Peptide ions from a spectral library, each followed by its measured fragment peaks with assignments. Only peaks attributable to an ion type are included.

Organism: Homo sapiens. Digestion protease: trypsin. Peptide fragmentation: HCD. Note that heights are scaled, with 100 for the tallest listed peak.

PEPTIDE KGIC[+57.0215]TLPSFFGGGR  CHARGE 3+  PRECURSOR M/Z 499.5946
	120.081 / 100 imm. F
	157.097 / 5 int. PS-CO
	158.092 / 5 y1-NH3
	167.081 / 5 int. PS-H2O
	171.113 / 2 int. GI
	175.119 / 8 y1
	185.092 / 7 int. PS
	215.114 / 2 y2-NH3
	247.129 / 8 y5++
	289.162 / 7 y3
	299.207 / 3 b3
	314.151 / 3 int. PSF-H2O
	329.157 / 4 y4-NH3
	332.159 / 2 int. PSF
	346.183 / 60 y4
	412.706 / 9 y8++
	459.241 / 4 b4
	476.221 / 3 y5-NH3
	493.252 / 42 y5
	542.276 / 7 b5-H2O
	560.287 / 14 b5
	640.321 / 14 y6
	655.360 / 4 b6-H2O
	673.370 / 23 b6
	709.340 / 2 y7-H2O
	727.353 / 14 y7
	806.391 / 5 y8-H2O
	824.405 / 20 y8
	839.445 / 12 b8-H2O
	857.454 / 9 b8
	986.508 / 3 b9-H2O
	1004.525 / 8 b9
Estimated confidence: 99%

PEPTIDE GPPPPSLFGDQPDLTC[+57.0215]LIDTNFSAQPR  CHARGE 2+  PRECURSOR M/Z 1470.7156
	127.086 / 83 a2
	155.081 / 100 b2
	167.117 / 11 int. PP-CO
	175.118 / 12 y1
	195.111 / 13 int. PP
	252.133 / 47 b3
	255.143 / 9 y2-NH3
	272.170 / 17 y2
	321.189 / 7 a4
	349.185 / 32 b4
	379.195 / 8 int. PPPS
	395.226 / 9 int. PPSL
	400.228 / 11 y3
	471.264 / 7 y4
	476.250 / 7 int. PPPPS
	492.277 / 9 int. PPPSL
	533.267 / 7 b6
	542.293 / 11 int. PPSLF
	558.295 / 12 y5
	599.317 / 9 int. PPSLFG
	628.339 / 8 b7-H2O
	639.343 / 7 int. PPPSLF
	705.364 / 11 y6
	819.403 / 9 y7
	920.454 / 95 y8
	965.471 / 10 b10
	1035.481 / 26 y9
	1148.557 / 10 y10
	1261.638 / 9 y11
	1296.603 / 9 y23++
	1336.627 / 14 y24-NH3++
	1345.144 / 42 y24++
	1345.641 / 77 y24++ iso1
	1385.162 / 9 y25-NH3++
	1393.669 / 40 y25++
	1394.173 / 74 y25++ iso1
	1421.682 / 22 y12
	1442.187 / 10 y26++
	1522.715 / 16 y13
	1635.816 / 42 y14
	1847.885 / 48 y16
	1958.914 / 22 y17-NH3
	1975.936 / 25 y17
Estimated confidence: 99%

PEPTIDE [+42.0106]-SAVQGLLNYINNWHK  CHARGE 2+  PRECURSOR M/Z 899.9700
	101.072 / 13 imm. Q
	102.055 / 9 a1
	110.072 / 23 imm. H
	129.102 / 32 y1-H2O
	130.086 / 13 y1-NH3
	136.076 / 21 imm. Y
	147.113 / 19 y1
	159.092 / 27 imm. W
	173.093 / 35 a2
	183.077 / 31 b2-H2O
	186.088 / 11 int. QG
	201.087 / 100 b2
	228.135 / 23 int. VQ
	266.162 / 13 y2-H2O
	272.161 / 11 a3
	282.146 / 19 b3-H2O
	284.172 / 22 y2
	285.156 / 8 int. VQG
	299.172 / 20 int. AVQ
	300.155 / 19 b3
	324.146 / 12 int. WH
	467.225 / 21 b5-H2O
	468.213 / 10 b5-NH3
	470.253 / 10 y3
	485.237 / 35 b5
	580.310 / 9 b6-H2O
	584.291 / 10 y4
	598.318 / 12 b6
	681.314 / 9 y5-NH3
	698.338 / 27 y5
	811.419 / 18 y6
	974.485 / 17 y7
	1088.530 / 28 y8
	1201.614 / 22 y9
	1371.723 / 20 y11
	1482.751 / 9 y12-NH3
Estimated confidence: 99%